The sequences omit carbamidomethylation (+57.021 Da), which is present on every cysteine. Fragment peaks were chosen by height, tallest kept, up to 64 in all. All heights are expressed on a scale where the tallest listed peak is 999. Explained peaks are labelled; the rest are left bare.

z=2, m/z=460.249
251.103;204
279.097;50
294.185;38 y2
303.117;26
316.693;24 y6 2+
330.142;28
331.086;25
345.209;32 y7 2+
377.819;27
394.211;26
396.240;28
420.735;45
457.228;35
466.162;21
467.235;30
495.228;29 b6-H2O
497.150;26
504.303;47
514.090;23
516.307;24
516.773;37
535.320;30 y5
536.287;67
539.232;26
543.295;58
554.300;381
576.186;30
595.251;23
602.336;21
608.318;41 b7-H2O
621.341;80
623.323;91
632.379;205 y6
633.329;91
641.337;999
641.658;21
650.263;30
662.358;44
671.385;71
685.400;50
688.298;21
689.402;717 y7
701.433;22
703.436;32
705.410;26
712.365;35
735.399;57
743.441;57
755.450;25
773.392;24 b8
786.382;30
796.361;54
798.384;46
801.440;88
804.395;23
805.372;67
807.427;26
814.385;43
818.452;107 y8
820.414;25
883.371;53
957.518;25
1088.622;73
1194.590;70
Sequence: TEGPGALFK (99%)
PTMs: none; Matched intensity: 25%; Bond coverage: 6 of 8; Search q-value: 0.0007; Precursor neutral mass: 918.483 Da

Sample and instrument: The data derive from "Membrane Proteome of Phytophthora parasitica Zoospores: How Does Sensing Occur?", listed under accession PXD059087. The sample under study is from Phytophthora nicotianae. The sample: material: zoospore flagella membrane fraction; time: zoospore stage; medium: V8 liquid medium, then 2% water agar for 7 days, zoospores released in water; extract: membrane-enriched (Mem-PER), SDS-PAGE gel band in-gel tryptic digest. The protease used was trypsin. Instrument = timsTOF Pro.